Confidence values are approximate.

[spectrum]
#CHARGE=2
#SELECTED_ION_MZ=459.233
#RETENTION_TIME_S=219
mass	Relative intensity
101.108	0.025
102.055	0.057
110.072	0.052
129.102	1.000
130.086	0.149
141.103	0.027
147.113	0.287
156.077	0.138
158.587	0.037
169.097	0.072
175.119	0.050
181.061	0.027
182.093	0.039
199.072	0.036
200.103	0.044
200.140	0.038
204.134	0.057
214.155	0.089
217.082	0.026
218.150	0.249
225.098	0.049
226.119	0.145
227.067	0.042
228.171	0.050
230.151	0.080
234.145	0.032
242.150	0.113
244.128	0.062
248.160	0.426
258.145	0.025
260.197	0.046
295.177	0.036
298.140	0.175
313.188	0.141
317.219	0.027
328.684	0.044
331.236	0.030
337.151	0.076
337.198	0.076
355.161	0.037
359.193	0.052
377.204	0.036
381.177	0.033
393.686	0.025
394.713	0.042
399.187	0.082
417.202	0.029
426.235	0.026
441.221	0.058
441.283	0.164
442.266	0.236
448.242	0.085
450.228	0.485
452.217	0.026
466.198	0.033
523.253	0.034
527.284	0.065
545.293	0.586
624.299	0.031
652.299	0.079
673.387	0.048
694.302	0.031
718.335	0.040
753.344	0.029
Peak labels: 147.11 [y1], 248.16 [y2], 377.20 [y3], 448.24 [y4], 545.29 [y5], 673.39 [y6], 337.20 [y6^2], 394.71 [y7^2], 129.10 [y1-H2O], 130.09 [y1-NH3], 230.15 [y2-H2O], 359.19 [y3-H2O], 527.28 [y5-H2O], 328.68 [y6-NH3^2], 227.07 [b2-H2O], 355.16 [b3-H2O], 452.22 [b4-H2O], 523.25 [b5-H2O], 652.30 [b6-H2O], 753.34 [b7-H2O], 102.06 [a1], 217.08 [a2], 450.23 [p-H2O^2], 141.10 [int. PA-CO], 169.10 [int. PA], 244.13 [int. DK], 298.14 [int. PAE], 399.19 [int. PAET], 426.24 [int. KPAE], 101.11 [immonium K]
Putative peptide: EDKPAETK
Match probability: 99%
Modified residues: none; Formula: C38H64N10O16; Explained intensity: 65%; Observed mass: 916.451 Da

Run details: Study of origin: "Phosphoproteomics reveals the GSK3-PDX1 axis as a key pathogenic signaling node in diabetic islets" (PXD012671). Species listed for the study: Homo sapiens and Mus musculus. The sample: material: pancreatic islets. Protein digestion was performed with trypsin. The peptide ions were fragmented by HCD; the mass spectrometer was Q Exactive.